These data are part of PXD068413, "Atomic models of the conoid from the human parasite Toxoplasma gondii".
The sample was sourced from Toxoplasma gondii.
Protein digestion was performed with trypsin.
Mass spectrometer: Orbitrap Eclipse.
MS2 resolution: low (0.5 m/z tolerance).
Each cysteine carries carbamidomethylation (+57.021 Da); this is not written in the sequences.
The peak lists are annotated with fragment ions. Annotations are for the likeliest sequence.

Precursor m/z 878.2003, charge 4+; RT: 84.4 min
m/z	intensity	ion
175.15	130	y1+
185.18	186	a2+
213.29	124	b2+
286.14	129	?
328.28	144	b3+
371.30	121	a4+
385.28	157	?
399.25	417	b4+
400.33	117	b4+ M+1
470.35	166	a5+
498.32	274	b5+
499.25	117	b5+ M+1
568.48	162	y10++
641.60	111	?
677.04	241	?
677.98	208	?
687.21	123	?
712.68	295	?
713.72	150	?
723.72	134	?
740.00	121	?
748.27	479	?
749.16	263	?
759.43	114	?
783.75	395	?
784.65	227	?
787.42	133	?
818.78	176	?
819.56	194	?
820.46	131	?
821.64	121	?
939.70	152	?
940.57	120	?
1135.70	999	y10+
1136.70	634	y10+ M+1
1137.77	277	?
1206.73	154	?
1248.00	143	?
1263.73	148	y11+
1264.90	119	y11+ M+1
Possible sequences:
1) VLDAVPPSTHPM(+15.99)TQLVM(+15.99)AAAALQPTSELAQAYR: probable
Modifications: oxidation on M12 and oxidation on M17
Chemical formula: C153H249N41O49S2
Theoretical neutral mass: 3508.7694 Da
Mass error: +0.8 ppm
Cleavages seen: 7 of 32
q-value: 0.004
Protein: Citrate synthase (TGME49_268890, S8GIJ1)
Location: 246-278
Taxon: Toxoplasma gondii
Measured neutral mass: 3508.772 Da